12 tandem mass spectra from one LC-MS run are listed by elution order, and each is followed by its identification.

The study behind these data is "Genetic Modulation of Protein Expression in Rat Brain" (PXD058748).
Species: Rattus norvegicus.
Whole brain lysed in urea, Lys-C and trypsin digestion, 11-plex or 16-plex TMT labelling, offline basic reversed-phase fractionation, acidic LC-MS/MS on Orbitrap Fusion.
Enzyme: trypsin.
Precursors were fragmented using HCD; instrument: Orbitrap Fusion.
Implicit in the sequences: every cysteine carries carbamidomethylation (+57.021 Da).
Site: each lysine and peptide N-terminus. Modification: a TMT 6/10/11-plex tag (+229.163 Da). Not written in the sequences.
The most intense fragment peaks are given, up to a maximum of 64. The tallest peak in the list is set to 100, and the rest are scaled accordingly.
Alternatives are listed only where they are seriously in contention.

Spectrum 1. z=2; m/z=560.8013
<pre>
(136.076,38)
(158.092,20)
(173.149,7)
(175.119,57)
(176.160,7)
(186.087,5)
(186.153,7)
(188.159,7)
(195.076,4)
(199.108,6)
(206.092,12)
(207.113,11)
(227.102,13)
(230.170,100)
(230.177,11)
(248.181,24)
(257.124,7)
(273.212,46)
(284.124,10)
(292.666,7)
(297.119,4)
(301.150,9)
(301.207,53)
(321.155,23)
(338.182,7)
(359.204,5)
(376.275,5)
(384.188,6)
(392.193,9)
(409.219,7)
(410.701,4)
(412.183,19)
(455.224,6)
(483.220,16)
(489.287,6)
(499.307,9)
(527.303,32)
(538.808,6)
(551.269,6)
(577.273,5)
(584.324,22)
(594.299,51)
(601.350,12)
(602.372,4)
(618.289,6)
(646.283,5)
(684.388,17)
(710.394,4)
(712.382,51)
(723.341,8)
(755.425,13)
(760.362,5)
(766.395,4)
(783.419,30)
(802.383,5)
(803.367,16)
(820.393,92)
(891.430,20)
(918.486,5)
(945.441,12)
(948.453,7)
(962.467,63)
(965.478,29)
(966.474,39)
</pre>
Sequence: APEGQAYR (confidence 99%)
Marked peaks: 175.119 y1 | 338.182 y2 | 409.219 y3 | 594.299 y5 | 723.341 y6 | 820.393 y7 | 410.701 y7²⁺ | 301.207 b1 | 527.303 b3 | 584.324 b4 | 712.382 b5 | 783.419 b6 | 158.092 y1-NH3 | 321.155 y2-NH3 | 392.193 y3-NH3 | 577.273 y5-NH3 | 802.383 y7-H2O | 803.367 y7-NH3 | 766.395 b6-NH3 | 273.212 a1 | 499.307 a3 | 684.388 a5 | 755.425 a6 | 186.087 internal-GQ | 199.108 internal-PE-CO | 227.102 internal-PE | 257.124 internal-GQA | 284.124 internal-PEG | 412.183 internal-PEGQ | 483.220 internal-PEGQA | 646.283 internal-PEGQAY | 136.076 immonium Y | 230.170 whole tag

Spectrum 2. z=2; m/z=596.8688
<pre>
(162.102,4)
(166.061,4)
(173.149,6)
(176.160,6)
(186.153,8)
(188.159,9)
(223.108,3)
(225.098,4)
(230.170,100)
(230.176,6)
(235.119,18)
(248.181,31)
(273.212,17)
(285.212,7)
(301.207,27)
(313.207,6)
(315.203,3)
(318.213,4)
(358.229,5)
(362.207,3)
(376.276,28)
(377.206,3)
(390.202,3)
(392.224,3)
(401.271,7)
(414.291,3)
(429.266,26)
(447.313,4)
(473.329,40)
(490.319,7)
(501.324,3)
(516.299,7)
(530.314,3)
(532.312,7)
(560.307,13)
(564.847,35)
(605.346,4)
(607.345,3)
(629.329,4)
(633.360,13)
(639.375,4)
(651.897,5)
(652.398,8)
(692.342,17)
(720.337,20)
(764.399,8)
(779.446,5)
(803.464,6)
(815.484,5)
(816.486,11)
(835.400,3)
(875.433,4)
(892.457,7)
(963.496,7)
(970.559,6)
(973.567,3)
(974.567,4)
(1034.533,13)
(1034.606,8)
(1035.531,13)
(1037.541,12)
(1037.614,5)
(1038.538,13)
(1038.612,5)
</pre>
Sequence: AISSSAAK (confidence 98%)
Marked peaks: 376.276 y1 | 447.313 y2 | 779.446 y6 | 301.207 b1 | 414.291 b2 | 501.324 b3 | 273.212 a1 | 473.329 a3 | 230.170 whole tag

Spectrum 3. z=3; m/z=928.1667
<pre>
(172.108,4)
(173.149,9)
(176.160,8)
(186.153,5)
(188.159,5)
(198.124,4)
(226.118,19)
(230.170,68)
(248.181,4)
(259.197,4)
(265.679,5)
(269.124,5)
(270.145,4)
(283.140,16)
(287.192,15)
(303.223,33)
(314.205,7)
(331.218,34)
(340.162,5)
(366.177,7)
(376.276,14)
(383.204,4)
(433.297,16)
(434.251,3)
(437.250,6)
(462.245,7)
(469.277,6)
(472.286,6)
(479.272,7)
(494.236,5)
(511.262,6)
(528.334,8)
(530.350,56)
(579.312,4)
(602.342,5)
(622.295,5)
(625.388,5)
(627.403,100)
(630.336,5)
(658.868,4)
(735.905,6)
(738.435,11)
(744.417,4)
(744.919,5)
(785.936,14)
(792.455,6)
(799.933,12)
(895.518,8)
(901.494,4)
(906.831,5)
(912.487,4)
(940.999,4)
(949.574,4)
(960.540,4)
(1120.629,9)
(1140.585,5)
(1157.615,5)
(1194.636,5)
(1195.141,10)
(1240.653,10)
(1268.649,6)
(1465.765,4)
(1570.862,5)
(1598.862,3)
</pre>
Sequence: TPPQRPAPQGGPGQPQGM[Oxidation]QPPGK (confidence 90%)
Marked peaks: 376.276 y1 | 433.297 y2 | 530.350 y3 | 265.679 y3²⁺ | 627.403 y4 | 314.205 y4²⁺ | 331.218 b1 | 658.868 b11²⁺ | 735.905 b13²⁺ | 1598.862 b14 | 799.933 b14²⁺ | 912.487 b16²⁺ | 940.999 b17²⁺ | 738.435 y5-NH3 | 895.518 y7-CH4SO | 1120.629 y9-CH4SO | 792.455 b5-NH3 | 960.540 b7-NH3 | 303.223 a1 | 1570.862 a14 | 906.831 precursor-CH4SO³⁺ | 198.124 internal-PQ-CO | 226.118 internal-PQ | 269.124 internal-GGPG | 283.140 internal-PQG | 340.162 internal-PQGG | 479.272 internal-PPQR | 494.236 internal-PQGGPG | 230.170 whole tag

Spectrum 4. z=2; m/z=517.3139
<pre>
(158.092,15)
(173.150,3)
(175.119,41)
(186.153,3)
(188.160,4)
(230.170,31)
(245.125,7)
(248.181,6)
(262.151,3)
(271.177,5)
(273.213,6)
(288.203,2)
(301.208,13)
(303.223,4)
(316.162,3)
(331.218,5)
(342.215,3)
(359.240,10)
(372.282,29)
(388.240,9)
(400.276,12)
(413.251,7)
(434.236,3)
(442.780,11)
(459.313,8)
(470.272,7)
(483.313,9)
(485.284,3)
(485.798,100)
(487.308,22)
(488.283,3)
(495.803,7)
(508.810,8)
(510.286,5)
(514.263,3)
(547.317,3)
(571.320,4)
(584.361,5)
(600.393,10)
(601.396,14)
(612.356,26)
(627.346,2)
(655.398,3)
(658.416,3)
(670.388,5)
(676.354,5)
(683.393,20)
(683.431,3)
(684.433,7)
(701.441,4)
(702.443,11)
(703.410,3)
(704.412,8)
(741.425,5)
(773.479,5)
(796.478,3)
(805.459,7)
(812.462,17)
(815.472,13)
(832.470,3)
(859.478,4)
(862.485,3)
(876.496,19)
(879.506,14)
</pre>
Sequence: TGVLTASR (confidence 99%)
Marked peaks: 175.119 y1 | 262.151 y2 | 434.236 y4 | 547.317 y5 | 703.410 y7 | 331.218 b1 | 388.240 b2 | 487.308 b3 | 600.393 b4 | 701.441 b5 | 158.092 y1-NH3 | 245.125 y2-NH3 | 316.162 y3-NH3 | 683.431 b5-H2O | 303.223 a1 | 459.313 a3 | 230.170 whole tag

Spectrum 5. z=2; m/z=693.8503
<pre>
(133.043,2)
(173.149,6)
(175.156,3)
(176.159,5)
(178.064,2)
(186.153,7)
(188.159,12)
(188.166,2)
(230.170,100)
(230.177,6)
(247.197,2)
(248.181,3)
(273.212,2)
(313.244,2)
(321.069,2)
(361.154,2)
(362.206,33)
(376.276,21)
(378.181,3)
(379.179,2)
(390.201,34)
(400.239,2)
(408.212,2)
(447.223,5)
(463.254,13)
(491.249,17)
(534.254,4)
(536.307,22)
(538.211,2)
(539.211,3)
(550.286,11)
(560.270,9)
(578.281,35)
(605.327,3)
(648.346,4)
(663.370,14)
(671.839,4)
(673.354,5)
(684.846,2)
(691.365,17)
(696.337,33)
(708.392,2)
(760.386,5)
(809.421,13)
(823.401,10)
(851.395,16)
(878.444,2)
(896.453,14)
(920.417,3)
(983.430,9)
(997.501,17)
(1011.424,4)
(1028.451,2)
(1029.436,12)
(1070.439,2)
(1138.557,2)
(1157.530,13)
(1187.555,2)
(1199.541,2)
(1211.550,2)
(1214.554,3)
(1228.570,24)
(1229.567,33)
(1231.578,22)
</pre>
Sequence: CTSLCCK (confidence 99%)
Marked peaks: 376.276 y1 | 536.307 y2 | 696.337 y3 | 809.421 y4 | 896.453 y5 | 997.501 y6 | 390.201 b1 | 491.249 b2 | 578.281 b3 | 691.365 b4 | 851.395 b5 | 1011.424 b6 | 878.444 y5-H2O | 560.270 b3-H2O | 673.354 b4-H2O | 362.206 a1 | 463.254 a2 | 550.286 a3 | 663.370 a4 | 823.401 a5 | 983.430 a6 | 684.846 precursor-H2O²⁺ | 321.069 internal-CC | 361.154 internal-SLC | 133.043 immonium C(cam) | 230.170 whole tag

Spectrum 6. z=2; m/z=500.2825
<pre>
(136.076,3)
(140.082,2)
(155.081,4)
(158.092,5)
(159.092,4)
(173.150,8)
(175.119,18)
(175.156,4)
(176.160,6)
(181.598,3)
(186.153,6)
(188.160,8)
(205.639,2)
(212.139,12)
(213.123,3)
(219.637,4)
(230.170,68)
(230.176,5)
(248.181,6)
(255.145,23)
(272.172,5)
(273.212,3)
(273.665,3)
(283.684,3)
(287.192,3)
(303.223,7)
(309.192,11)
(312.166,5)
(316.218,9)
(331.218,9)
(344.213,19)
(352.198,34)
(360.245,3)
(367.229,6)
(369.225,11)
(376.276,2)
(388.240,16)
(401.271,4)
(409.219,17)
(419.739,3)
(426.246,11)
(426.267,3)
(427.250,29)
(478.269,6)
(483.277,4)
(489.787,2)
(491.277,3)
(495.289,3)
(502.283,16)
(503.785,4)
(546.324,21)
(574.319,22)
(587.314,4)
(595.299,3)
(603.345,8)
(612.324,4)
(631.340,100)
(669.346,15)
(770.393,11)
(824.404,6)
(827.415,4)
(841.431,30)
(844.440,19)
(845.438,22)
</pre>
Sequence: TGWGPPR (confidence 99%)
Marked peaks: 175.119 y1 | 272.172 y2 | 369.225 y3 | 426.246 y4 | 612.324 y5 | 669.346 y6 | 331.218 b1 | 388.240 b2 | 574.319 b3 | 631.340 b4 | 158.092 y1-NH3 | 255.145 y2-NH3 | 352.198 y3-NH3 | 409.219 y4-NH3 | 595.299 y5-NH3 | 303.223 a1 | 360.245 a2 | 546.324 a3 | 603.345 a4 | 491.277 precursor-H2O²⁺ | 155.081 internal-GP | 159.092 immonium W | 230.170 whole tag

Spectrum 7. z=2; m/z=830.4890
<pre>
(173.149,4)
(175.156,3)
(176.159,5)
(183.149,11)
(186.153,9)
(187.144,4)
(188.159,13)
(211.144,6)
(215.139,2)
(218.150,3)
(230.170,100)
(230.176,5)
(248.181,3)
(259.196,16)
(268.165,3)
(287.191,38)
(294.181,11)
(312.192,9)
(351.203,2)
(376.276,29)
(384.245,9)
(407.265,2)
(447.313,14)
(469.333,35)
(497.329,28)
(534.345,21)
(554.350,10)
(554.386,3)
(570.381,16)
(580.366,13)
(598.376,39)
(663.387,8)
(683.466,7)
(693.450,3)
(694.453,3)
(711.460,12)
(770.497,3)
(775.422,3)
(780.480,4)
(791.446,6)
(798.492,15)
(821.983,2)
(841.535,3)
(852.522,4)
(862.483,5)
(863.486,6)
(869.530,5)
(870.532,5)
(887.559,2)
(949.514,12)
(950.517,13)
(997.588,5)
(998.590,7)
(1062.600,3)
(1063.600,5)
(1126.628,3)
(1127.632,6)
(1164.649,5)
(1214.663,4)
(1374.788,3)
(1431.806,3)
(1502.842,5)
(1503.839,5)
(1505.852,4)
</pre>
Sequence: GPLTISAQESAK (confidence 99%)
Marked peaks: 376.276 y1 | 447.313 y2 | 534.345 y3 | 663.387 y4 | 791.446 y5 | 862.483 y6 | 949.514 y7 | 1062.600 y8 | 287.191 b1 | 384.245 b2 | 497.329 b3 | 598.376 b4 | 711.460 b5 | 798.492 b6 | 869.530 b7 | 997.588 b8 | 1126.628 b9 | 580.366 b4-H2O | 693.450 b5-H2O | 780.480 b6-H2O | 259.196 a1 | 469.333 a3 | 570.381 a4 | 683.466 a5 | 770.497 a6 | 841.535 a7 | 183.149 internal-PL-CO | 187.144 internal-LT-CO | 211.144 internal-PL | 215.139 internal-LT | 294.181 internal-PLT-H2O | 312.192 internal-PLT | 230.170 whole tag | 863.486 y6 M+1 | 870.532 b7 M+1 | 950.517 y7 M+1

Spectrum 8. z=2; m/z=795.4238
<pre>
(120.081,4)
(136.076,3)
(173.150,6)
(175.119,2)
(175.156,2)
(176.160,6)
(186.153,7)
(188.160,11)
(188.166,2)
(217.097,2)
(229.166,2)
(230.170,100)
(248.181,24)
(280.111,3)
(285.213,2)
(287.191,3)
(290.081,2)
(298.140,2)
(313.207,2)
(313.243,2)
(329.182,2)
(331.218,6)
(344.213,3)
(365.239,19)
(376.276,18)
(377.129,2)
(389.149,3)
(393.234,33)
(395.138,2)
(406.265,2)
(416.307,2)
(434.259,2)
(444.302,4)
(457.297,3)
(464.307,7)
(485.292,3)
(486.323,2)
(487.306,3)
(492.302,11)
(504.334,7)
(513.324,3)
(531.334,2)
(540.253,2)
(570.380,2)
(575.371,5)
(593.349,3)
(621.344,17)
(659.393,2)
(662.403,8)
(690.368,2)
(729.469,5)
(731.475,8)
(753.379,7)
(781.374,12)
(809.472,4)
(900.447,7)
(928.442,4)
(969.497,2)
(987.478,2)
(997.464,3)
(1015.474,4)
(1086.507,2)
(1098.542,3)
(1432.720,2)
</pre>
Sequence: YVECFSAQK (confidence 99%)
Marked peaks: 376.276 y1 | 504.334 y2 | 575.371 y3 | 662.403 y4 | 809.472 y5 | 969.497 y6 | 1098.542 y7 | 393.234 b1 | 492.302 b2 | 621.344 b3 | 781.374 b4 | 928.442 b5 | 1015.474 b6 | 1086.507 b7 | 486.323 y2-H2O | 487.306 y2-NH3 | 997.464 b6-H2O | 365.239 a1 | 464.307 a2 | 593.349 a3 | 753.379 a4 | 900.447 a5 | 987.478 a6 | 290.081 internal-EC | 377.129 internal-CFS-H2O | 389.149 internal-VEC | 395.138 internal-CFS | 120.081 immonium F | 136.076 immonium Y | 230.170 whole tag

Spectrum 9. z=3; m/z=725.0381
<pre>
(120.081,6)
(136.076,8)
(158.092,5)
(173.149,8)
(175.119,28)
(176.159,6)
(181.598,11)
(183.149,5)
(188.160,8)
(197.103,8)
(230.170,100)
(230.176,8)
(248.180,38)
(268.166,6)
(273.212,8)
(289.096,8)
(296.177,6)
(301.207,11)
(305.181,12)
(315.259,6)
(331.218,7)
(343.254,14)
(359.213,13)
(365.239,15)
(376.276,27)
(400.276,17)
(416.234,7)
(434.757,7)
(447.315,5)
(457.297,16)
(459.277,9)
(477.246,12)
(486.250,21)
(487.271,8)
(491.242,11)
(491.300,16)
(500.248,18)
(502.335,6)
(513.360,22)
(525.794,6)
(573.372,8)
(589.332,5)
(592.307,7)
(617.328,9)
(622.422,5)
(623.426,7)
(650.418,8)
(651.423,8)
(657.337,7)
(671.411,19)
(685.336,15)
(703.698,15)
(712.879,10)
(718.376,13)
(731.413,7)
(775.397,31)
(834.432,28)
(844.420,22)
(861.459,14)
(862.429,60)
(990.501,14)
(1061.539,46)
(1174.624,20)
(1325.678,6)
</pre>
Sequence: LNCTGSHLAECQATLLR (confidence 99%)
Marked peaks: 175.119 y1 | 502.335 y4 | 573.372 y5 | 861.459 y7 | 990.501 y8 | 1061.539 y9 | 1174.624 y10 | 343.254 b1 | 457.297 b2 | 617.328 b3 | 718.376 b4 | 775.397 b5 | 862.429 b6 | 500.248 b7²⁺ | 592.307 b9²⁺ | 158.092 y1-NH3 | 844.420 b6-H2O | 491.242 b7-H2O²⁺ | 315.259 a1 | 589.332 a3 | 834.432 a6 | 230.170 whole tag

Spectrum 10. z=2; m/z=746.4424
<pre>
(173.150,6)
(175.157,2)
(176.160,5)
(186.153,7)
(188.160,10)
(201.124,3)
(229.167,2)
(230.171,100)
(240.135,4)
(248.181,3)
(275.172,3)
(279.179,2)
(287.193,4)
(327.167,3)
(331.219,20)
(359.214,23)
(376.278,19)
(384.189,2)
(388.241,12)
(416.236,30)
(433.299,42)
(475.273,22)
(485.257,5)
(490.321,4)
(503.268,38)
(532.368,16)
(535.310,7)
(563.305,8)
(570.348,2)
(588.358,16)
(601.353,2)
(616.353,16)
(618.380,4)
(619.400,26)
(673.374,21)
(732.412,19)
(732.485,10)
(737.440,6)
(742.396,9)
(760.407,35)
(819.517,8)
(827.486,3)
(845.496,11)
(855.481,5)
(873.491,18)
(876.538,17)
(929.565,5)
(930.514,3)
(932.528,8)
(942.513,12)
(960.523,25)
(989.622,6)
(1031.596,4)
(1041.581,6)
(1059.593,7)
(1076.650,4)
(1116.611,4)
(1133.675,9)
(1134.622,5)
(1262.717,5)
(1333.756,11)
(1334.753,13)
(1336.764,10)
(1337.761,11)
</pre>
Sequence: EGSLGSLSVGK (confidence 99%)
Marked peaks: 376.278 y1 | 433.299 y2 | 532.368 y3 | 619.400 y4 | 732.485 y5 | 819.517 y6 | 876.538 y7 | 989.622 y8 | 1076.650 y9 | 1133.675 y10 | 359.214 b1 | 416.236 b2 | 503.268 b3 | 616.353 b4 | 673.374 b5 | 760.407 b6 | 873.491 b7 | 960.523 b8 | 1059.593 b9 | 1116.611 b10 | 485.257 b3-H2O | 742.396 b6-H2O | 855.481 b7-H2O | 942.513 b8-H2O | 1041.581 b9-H2O | 331.219 a1 | 388.241 a2 | 475.273 a3 | 588.358 a4 | 732.412 a6 | 845.496 a7 | 932.528 a8 | 1031.596 a9 | 737.440 precursor-H2O²⁺ | 201.124 internal-SL | 230.171 whole tag

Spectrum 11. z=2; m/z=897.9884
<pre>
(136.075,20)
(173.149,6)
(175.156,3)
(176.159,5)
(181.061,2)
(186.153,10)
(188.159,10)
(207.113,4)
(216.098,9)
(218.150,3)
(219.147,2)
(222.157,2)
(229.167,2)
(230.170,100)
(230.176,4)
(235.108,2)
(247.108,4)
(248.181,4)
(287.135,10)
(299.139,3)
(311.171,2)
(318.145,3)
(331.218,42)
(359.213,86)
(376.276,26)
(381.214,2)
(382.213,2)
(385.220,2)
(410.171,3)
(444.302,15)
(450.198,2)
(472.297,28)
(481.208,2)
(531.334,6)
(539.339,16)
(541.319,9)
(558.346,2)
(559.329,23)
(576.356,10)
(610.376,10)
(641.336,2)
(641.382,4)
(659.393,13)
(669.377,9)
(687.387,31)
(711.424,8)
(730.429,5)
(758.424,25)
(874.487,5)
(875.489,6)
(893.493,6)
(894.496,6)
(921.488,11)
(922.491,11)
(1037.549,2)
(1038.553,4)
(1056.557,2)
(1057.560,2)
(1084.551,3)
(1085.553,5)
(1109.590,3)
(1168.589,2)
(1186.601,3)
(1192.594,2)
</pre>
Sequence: EISQAYYTAYK (confidence 99%)
Marked peaks: 376.276 y1 | 539.339 y2 | 610.376 y3 | 711.424 y4 | 874.487 y5 | 1037.549 y6 | 359.213 b1 | 472.297 b2 | 559.329 b3 | 687.387 b4 | 758.424 b5 | 921.488 b6 | 1084.551 b7 | 541.319 b3-H2O | 669.377 b4-H2O | 331.218 a1 | 444.302 a2 | 531.334 a3 | 659.393 a4 | 730.429 a5 | 893.493 a6 | 1056.557 a7 | 207.113 internal-AY-CO | 216.098 internal-SQ | 235.108 internal-AY | 287.135 internal-SQA | 450.198 internal-SQAY | 136.075 immonium Y | 230.170 whole tag | 894.496 a6 M+1 | 922.491 b6 M+1 | 1057.560 a7 M+1

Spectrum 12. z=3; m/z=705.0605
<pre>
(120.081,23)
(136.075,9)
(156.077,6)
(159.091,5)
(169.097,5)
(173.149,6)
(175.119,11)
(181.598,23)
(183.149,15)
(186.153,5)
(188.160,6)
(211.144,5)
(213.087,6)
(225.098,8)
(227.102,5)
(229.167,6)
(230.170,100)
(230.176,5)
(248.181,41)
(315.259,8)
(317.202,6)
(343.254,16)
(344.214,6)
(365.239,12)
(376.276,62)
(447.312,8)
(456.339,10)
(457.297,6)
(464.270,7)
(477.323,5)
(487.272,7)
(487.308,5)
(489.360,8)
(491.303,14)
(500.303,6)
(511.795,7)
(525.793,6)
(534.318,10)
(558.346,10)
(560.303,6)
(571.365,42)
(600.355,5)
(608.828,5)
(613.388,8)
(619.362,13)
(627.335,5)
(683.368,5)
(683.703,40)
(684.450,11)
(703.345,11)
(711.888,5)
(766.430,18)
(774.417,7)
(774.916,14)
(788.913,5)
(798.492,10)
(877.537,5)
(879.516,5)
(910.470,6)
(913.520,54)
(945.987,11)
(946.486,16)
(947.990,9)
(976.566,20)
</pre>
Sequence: ILDINDHSPIFQDK (confidence 99%)
Marked peaks: 376.276 y1 | 491.303 y2 | 619.362 y3 | 766.430 y4 | 879.516 y5 | 976.566 y6 | 343.254 b1 | 456.339 b2 | 571.365 b3 | 684.450 b4 | 798.492 b5 | 913.520 b6 | 525.793 b7²⁺ | 560.303 b8-H2O²⁺ | 608.828 b9-H2O²⁺ | 315.259 a1 | 120.081 immonium F | 230.170 whole tag